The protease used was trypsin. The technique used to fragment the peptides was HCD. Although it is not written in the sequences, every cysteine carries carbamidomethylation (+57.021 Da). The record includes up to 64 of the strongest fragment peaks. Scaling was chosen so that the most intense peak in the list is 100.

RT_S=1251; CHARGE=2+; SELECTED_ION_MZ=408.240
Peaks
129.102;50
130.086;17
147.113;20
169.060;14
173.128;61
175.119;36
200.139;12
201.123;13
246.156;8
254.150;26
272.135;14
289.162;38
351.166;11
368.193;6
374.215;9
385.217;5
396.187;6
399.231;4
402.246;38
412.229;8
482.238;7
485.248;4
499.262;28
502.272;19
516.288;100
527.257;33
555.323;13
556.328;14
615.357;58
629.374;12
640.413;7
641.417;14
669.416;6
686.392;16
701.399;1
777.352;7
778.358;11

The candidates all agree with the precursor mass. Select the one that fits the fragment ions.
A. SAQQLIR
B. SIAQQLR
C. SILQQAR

C; SILQQAR.

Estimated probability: 0.90
Other possibilities: SIVNQVR (confidence 0.10)
Interpreted peaks (best match): 173.128: a2, 175.119: y1, 201.123: b2, 246.156: y2, 374.215: y3, 399.231: parent-H2O++, 485.248: y4-NH3, 502.272: y4, 615.357: y5